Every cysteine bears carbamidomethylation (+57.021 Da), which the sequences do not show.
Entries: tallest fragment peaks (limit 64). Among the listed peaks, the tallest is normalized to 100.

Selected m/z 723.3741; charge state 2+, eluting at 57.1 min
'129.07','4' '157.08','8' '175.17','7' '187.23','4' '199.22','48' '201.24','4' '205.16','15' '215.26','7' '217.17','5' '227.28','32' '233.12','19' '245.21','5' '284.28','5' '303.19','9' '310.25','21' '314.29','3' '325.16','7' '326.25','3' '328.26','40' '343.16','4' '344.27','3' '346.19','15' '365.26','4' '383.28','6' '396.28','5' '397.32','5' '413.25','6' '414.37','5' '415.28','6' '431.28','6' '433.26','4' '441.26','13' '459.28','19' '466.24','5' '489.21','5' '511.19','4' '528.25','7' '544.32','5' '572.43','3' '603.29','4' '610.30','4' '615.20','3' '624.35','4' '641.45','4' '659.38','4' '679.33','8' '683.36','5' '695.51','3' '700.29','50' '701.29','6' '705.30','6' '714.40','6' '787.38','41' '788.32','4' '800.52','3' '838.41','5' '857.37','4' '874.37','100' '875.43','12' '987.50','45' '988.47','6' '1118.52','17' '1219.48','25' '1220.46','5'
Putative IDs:
  LITMISSPNGEQR - 0.50
  LITMLSSPNGEQR - 0.50
These differ only by I and L, which have the same mass.
Peak labels for the first candidate: y1-H2O 157.08; y1 175.17; a2 199.22; b2 227.28; y2 303.19; b3-H2O 310.25; b3 328.26; y3-NH3 415.28; a4 431.28; b4-H2O 441.26; b4 459.28; y4 489.21; a5 544.32; b5 572.43; y5 603.29; y11++ 610.30; b6-H2O 641.45; b6 659.38; y6-NH3 683.36; y6 700.29; y6 isotope 701.29; prec-H2O++ 714.40; y7 787.38; y7 isotope 788.32; y8-NH3 857.37; y8 874.37; y8 isotope 875.43; y9 987.50; y9 isotope 988.47; y10 1118.52; y11 1219.48; y11 isotope 1220.46

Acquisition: Sample conditions: organism: Salmonella enterica serovar Typhimurium; material: cells; medium: M9CA medium with glucose. Protease used: trypsin. These spectra were measured on Orbitrap Fusion Lumos. Fragment m/z values are accurate only to about 0.5.